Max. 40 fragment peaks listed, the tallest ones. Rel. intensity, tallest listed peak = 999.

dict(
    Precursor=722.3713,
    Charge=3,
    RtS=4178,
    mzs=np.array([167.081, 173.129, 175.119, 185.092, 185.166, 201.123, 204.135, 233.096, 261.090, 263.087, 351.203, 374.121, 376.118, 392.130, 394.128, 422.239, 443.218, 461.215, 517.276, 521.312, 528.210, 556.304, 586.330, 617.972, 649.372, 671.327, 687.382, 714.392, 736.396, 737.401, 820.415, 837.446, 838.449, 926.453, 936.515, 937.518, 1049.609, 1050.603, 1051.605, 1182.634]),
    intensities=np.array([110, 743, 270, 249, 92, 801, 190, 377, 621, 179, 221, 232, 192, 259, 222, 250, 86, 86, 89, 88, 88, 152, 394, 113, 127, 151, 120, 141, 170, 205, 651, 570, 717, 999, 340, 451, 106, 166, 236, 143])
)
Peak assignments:
  173.129 a2
  175.119 y1
  201.123 b2
  443.218 y3
  556.304 y4
  617.972 y16^3+
  671.327 y5
  820.415 y14^2+
  926.453 y16^2+
ID: SLLPDVRPSEASLEDIMHR
Est. probability: 0.90
Alternatives: none
Chemical formula: C92H153N27O31S
Monoisotopic mass: 2164.0947 Da
Mass error: -1.2 ppm
Matched intensity: 35%
Bond coverage: 7 of 18
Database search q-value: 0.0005
Protein: Intermembrane lipid transfer protein VPS13A (Vps13a, Q5H8C4)
Location: 684-702
Species: Mus musculus
Observed mass: 2164.092 Da
Residues whose order the peaks leave open: S1-L2, P4-D5, V6-E14, M17-H18
Probable second peptide in the scan: EMMLVTSGAVAFGK [z=2] - y2 204.135, b2 261.090, y3 351.203, b3 392.130, y4 422.239, y5 521.312, y7 649.372, y8 736.396, y9 837.446, y10 936.515

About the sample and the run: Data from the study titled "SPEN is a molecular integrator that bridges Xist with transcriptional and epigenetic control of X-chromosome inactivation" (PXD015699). The sample was prepared from Mus musculus. Conditions of this sample: material: nuclear extract; extract: GFP-trap immunoprecipitate. Cleaved with trypsin. Which instrument and fragmentation? Q Exactive HF-X and HCD.